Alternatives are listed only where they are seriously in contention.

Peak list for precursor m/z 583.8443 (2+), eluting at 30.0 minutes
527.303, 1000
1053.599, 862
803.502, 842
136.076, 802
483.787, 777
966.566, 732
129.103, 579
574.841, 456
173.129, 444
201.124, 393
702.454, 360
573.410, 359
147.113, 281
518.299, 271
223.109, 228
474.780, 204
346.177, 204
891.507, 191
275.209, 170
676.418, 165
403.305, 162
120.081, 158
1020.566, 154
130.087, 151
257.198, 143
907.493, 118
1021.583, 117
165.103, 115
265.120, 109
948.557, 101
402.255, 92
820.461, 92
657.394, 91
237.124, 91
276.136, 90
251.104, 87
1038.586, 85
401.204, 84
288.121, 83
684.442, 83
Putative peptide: ISYTEGLKKK (99%)
PTMs: none; Elemental formula: C53H91N13O16; Calculated monoisotopic mass: 1165.6707 Da; Precursor error: +2.9 ppm; Bond coverage: 8 of 9; Taxon: Homo sapiens; Measured neutral mass: 1165.674 Da; Residues whose order the peaks leave open: G6-L7
Peak assignments: 129.103 y1-H2O, 130.087 y1-NH3, 136.076 immonium Y, 147.113 y1, 173.129 a2, 201.124 b2, 223.109 internal SY-CO, 237.124 internal YT-CO, 251.104 internal SY, 257.198 y2-H2O, 265.120 internal YT, 275.209 y2, 288.121 internal TEG, 346.177 b3-H2O, 401.204 internal TEGL, 402.255 y7^2, 403.305 y3, 474.780 y8-H2O^2, 483.787 y8^2, 518.299 y9-H2O^2, 527.303 y9^2, 573.410 y5, 574.841 precursor-H2O^2, 684.442 y6-H2O, 702.454 y6, 803.502 y7, 948.557 y8-H2O, 966.566 y8, 1053.599 y9

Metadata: Derived from Homo sapiens. Fragmentation: HCD.